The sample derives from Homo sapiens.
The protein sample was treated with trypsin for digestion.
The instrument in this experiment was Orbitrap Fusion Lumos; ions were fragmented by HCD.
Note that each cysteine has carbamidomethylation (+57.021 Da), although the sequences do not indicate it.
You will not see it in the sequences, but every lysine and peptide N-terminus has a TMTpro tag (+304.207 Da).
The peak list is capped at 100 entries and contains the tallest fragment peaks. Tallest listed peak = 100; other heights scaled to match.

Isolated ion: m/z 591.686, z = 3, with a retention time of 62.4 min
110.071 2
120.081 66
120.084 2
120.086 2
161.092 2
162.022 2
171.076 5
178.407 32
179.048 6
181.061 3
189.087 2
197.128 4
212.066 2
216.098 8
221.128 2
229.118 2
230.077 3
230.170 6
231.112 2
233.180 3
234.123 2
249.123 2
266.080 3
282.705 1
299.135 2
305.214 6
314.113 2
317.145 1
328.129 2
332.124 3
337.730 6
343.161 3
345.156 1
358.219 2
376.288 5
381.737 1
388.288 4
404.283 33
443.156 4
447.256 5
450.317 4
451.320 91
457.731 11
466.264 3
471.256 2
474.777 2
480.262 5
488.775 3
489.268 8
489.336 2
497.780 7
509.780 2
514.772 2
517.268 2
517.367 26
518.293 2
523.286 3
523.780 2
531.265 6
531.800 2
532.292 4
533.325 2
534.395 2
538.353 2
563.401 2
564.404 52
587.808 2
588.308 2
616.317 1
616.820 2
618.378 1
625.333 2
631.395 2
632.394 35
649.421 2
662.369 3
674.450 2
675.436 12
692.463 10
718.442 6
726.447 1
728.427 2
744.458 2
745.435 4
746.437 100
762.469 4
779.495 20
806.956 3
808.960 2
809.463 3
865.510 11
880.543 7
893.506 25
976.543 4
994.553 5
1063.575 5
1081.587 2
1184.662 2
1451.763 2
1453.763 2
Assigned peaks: 120.081 Imm-F, 161.092 internal TS-CO, 171.076 internal TS-H2O, 189.087 internal TS, 216.098 internal SQ, 221.128 internal FT-CO, 229.118 internal ID, 230.077 internal DN, 231.112 internal FT-H2O, 249.123 internal FT, 282.705 y2 2+, 299.135 internal TSQ-H2O, 305.214 tag ion, 317.145 internal TSQ, 343.161 internal IDN, 376.288 a1, 381.737 y4-NH3 2+, 404.283 b1, 451.320 y1, 517.367 b2, 564.404 y2, 632.394 b3, 674.450 y3-H2O, 675.436 y3-NH3, 692.463 y3, 718.442 a4, 728.427 b4-H2O, 746.437 b4, 762.469 y4-NH3, 779.495 y4, 865.510 a5, 880.543 y5, 893.506 b5, 976.543 b6-H2O, 994.553 b6, 1063.575 b7-H2O, 1081.587 b7
Suggested sequence: VIDNFTSQLK
Posterior probability: 99%
Competing matches: -
Modifications: only the fixed ones | Formula: C68[13C]14H135N15[15N]4O23 | Theoretical neutral mass: 1772.0329 Da | Intensity explained: 73% | Backbone bonds with an ion: 9 of 9 | Taxon: Homo sapiens | Measured neutral mass: 1772.036 Da